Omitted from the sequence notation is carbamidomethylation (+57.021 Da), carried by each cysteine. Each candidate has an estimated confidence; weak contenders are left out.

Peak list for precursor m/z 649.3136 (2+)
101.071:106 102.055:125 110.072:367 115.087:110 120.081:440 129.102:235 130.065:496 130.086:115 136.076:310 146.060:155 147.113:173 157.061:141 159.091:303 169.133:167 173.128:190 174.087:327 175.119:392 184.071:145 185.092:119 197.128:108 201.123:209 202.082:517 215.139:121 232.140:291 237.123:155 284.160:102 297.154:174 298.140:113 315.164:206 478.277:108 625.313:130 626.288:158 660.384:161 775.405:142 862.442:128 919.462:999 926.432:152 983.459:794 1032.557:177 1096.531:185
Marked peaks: [(175.119, "y1"), (232.140, "y2"), (478.277, "y4"), (625.313, "y5"), (926.432, "y8"), (983.459, "y9"), (1096.531, "y10"), (202.082, "b2"), (315.164, "b3"), (660.384, "y6-CH4SO"), (775.405, "y7-CH4SO"), (862.442, "y8-CH4SO"), (919.462, "y9-CH4SO"), (184.071, "b2-H2O"), (297.154, "b3-H2O"), (298.140, "b3-NH3"), (174.087, "a2"), (173.128, "internal-SL-CO"), (201.123, "internal-SL"), (120.081, "imm. F")]
Sequences that fit: {"NSLGSDVM(+15.99)FVGR": "99%"}
Calculated monoisotopic mass: 1296.6132 Da | Matched intensity: 61% | Cleavages seen: 7 of 11 | Protein match: 5'-3' exoribonuclease (xrn2, A0A0R4ISJ3) | Organism: Danio rerio | Neutral mass: 1296.613 Da

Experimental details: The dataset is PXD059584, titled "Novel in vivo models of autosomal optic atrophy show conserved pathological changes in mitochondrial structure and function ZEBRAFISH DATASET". The sample under study is from Danio rerio. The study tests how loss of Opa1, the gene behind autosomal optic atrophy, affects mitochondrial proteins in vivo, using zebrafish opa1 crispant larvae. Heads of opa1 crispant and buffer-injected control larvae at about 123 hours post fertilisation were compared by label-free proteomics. Sample conditions: material: larval heads. The digestion used trypsin. Instrument of acquisition: Q Exactive. Processing: isotope clusters collapsed and converted to charge 1; other peaks left as measured.